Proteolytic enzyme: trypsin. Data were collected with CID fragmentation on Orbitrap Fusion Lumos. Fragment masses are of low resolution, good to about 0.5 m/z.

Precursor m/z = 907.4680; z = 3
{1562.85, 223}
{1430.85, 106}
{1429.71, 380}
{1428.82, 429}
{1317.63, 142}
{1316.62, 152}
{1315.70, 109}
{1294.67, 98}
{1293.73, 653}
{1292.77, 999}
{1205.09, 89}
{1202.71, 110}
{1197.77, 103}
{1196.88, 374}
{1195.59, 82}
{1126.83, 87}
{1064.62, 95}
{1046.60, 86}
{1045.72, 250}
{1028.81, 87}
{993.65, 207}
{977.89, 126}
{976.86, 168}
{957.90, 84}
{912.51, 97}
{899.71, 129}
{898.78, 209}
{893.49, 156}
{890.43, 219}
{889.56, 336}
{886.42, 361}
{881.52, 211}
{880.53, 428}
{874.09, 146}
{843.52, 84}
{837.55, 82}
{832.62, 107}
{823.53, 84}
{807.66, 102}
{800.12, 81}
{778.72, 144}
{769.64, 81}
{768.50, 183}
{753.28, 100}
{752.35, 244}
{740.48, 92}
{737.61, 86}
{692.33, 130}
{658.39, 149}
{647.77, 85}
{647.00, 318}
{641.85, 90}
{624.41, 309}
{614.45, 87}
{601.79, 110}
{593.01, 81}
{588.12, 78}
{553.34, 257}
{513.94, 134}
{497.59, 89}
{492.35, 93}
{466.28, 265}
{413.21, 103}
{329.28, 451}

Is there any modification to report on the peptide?
Yes. Modification(s): oxidation on M10.

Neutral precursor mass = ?
Multiplying (m/z − 1.00728) by 3 gives a neutral mass of 2719.382 Da.

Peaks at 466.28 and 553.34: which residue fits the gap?
The two peaks differ by 87.06; this matches serine (S), residue mass 87.03.

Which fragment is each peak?
329.28 is y3 +PGR, 466.28 is y4 +H, 553.34 is y5 +S, 624.41 is y6 +A, 752.35 is y7 +Q, 823.53 is y8 +A, 880.53 is y9 +G, 993.65 is y10 +L, 497.59 is y10++, 1064.62 is y11 +A, 1195.59 is y12 +M, 1292.77 is y13 +P, 647.00 is y13++, 1045.72 is y21++, 768.50 is b7, 1315.70 is b13, 658.39 is b13++, 1428.82 is b14 +L, 1196.88 is b24++, 740.48 is a7, 753.28 is y7 isotope, 769.64 is b7 isotope, 881.52 is y9 isotope, 1293.73 is y13 isotope, 1429.71 is b14 isotope

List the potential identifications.
1) LIGSFLHGSM[+15.9949]ANALPMALGAQASHPGR, 99%

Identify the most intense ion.
m/z 1292.77 is identified as y13, representing the last 13 residues (PMALGAQASHPGR), charge 1+.